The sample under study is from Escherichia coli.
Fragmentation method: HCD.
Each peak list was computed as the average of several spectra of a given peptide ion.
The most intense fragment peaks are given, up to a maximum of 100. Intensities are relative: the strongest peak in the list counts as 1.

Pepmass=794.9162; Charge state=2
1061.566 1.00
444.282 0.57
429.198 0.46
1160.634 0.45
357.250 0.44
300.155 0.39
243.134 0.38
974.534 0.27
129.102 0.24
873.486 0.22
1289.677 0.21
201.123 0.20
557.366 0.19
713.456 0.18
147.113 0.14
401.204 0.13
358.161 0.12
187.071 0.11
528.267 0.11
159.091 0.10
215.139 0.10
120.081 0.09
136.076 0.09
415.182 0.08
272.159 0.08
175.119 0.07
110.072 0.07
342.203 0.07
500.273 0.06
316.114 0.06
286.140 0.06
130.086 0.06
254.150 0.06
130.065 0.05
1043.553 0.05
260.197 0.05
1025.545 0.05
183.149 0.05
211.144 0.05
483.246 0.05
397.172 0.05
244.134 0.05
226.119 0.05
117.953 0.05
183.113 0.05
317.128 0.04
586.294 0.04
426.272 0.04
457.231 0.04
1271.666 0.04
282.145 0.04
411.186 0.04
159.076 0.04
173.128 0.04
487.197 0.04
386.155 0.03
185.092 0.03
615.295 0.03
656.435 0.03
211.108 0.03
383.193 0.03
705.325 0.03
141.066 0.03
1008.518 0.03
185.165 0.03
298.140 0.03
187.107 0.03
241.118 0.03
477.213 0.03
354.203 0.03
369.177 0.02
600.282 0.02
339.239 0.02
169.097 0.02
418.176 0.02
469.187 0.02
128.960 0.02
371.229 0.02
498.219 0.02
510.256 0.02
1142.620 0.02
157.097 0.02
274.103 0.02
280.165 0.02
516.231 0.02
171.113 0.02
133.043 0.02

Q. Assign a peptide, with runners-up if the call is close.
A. ADIEVSTC(cam)GVISPLK [99%]

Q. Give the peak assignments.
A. 129.102 = y1-H2O | 130.086 = y1-NH3 | 133.043 = imm C(cam) | 147.113 = y1 | 157.097 = internal GV | 159.076 = a2 | 169.097 = internal VS-H2O | 173.128 = internal IS-CO | 183.113 = internal IS-H2O | 183.149 = internal PL-CO | 185.092 = internal SP | 187.071 = b2 | 187.107 = internal VS | 201.123 = internal IS | 211.144 = internal PL | 215.139 = internal IE-CO | 243.134 = internal IE | 244.134 = internal IE isotope | 260.197 = y2 | 272.159 = a3 | 282.145 = b3-H2O | 300.155 = b3 | 317.128 = internal C(cam)GV | 339.239 = y3-H2O | 342.203 = internal IEV | 357.250 = y3 | 358.161 = internal DIE | 401.204 = a4 | 411.186 = b4-H2O | 418.176 = internal TC(cam)GV | 426.272 = y4-H2O | 429.198 = b4 | 444.282 = y4 | 457.231 = internal DIEV | 500.273 = a5 | 510.256 = b5-H2O | 528.267 = b5 | 557.366 = y5 | 615.295 = b6 | 656.435 = y6 | 713.456 = y7 | 873.486 = y8 | 974.534 = y9 | 1043.553 = y10-H2O | 1061.566 = y10 | 1142.620 = y11-H2O | 1160.634 = y11 | 1271.666 = y12-H2O | 1289.677 = y12